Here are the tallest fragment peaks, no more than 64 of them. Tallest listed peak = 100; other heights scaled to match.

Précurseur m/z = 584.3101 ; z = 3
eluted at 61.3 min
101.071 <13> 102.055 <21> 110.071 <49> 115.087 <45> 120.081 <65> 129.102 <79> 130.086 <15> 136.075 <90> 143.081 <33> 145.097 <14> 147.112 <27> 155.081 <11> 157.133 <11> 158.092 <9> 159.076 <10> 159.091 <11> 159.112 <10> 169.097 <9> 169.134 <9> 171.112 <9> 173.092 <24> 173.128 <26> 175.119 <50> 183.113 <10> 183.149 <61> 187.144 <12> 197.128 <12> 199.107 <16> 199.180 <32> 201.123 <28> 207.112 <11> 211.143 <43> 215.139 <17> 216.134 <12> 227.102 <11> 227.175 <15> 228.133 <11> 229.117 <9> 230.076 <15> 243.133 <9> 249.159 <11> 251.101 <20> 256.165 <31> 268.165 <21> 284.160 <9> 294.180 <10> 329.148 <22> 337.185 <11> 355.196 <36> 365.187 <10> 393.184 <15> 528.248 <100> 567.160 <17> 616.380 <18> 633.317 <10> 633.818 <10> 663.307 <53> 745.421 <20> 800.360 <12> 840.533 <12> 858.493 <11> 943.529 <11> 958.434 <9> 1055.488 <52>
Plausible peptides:
  ATLSIPLPSAHPEFDR	probable
Modified residues: none; Molecular formula: C79H123N21O24; Theoretical neutral mass: 1749.9050 Da; Explained intensity: 38%; Backbone bonds with an ion: 7 of 15; Protein's organism: Drosophila melanogaster; Peptide ends: one end was not made by the enzyme; Order taken from the database: A1-T2, L3-I5, P6-L7, S9-A10, P12-D15
Fragment assignments: 102.06 -> immonium E | 110.07 -> immonium H | 120.08 -> immonium F | 145.10 -> a2 | 155.08 -> b2-H2O | 158.09 -> y1-NH3 | 173.09 -> b2 | 175.12 -> y1 | 268.17 -> b3-H2O | 355.20 -> b4-H2O | 393.18 -> PSAH internal | 528.25 -> y9 2+ | 633.32 -> y11 2+ | 633.82 -> y11 2+ isotope | 663.31 -> y5 | 800.36 -> y6 | 958.43 -> y8 | 1055.49 -> y9

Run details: The biological source of the sample is Drosophila melanogaster. Proteins were subjected to digestion with trypsin. The mass spectrometer used was Q Exactive, with HCD as the fragmentation method.